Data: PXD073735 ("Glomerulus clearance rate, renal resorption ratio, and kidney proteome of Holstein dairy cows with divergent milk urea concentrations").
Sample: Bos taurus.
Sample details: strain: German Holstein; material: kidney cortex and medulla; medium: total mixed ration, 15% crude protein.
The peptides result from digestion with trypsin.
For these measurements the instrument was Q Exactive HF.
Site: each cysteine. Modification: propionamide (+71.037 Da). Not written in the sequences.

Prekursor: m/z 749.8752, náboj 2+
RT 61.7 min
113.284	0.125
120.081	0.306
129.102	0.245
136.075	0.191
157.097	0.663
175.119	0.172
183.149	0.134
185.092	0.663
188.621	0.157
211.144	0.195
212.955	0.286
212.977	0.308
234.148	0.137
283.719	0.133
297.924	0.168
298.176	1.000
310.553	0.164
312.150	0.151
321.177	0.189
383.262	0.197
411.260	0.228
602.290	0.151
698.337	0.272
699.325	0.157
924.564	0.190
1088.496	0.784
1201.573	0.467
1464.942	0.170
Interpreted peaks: {"y2 +SK": 234.15, "y3 +S": 321.18, "y6 +P[+15.9949]TY": 698.34, "y9 +FEN": 1088.50, "y10 +I": 1201.57, "b2 +SP": 185.09, "b3 +I": 298.18, "b4 +I": 411.26, "y1-H2O": 129.10, "a2": 157.10, "internal-PI-CO": 183.15, "internal-PI": 211.14, "Imm-F": 120.08, "Imm-Y": 136.08}
Sequences that fit: {"SPIIFENP[+15.9949]TYSSK": "likely, 70%"}
Precursor neutral mass: 1497.736 Da